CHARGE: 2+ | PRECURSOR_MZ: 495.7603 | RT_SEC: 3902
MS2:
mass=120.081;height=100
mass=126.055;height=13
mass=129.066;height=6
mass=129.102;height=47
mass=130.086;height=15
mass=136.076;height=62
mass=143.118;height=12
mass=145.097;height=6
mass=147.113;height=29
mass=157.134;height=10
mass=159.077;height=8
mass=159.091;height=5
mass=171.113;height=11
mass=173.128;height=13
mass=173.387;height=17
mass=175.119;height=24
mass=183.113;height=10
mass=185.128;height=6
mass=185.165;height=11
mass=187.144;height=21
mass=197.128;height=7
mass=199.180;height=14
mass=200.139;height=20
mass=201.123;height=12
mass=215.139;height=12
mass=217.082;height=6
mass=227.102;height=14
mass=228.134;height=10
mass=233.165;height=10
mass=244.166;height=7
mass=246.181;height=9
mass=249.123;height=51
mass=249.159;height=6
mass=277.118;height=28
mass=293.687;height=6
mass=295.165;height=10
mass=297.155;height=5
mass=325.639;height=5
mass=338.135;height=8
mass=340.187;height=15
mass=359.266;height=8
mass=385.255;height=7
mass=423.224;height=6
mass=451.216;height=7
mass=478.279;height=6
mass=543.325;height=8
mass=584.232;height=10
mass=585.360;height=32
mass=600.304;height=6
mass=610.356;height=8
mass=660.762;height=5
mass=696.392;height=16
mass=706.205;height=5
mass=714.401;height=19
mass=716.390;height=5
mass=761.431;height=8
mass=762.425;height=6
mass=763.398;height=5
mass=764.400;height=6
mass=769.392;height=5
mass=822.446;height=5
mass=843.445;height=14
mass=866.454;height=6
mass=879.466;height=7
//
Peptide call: FEEPEIVK (99%)
Theoretical neutral mass: 989.5070 Da
Precursor error: -0.9 ppm
Explained intensity: 43%
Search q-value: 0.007
Neutral mass: 989.506 Da
Residues whose order the peaks leave open: P4-E5
What each peak is:
y1: 147.113
y2: 246.181
y3: 359.266
y5: 585.360
y6: 714.401
y7: 843.445
b2: 277.118
y1-H2O: 129.102
y1-NH3: 130.086
y6-H2O: 696.392
a2: 249.123
int. PEI: 340.187
immonium F: 120.081

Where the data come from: The sample: organism: human gut microbiota; material: fecal microbes (stool). Proteins were subjected to digestion with trypsin. Instrument: Orbitrap Fusion (fragmentation by HCD).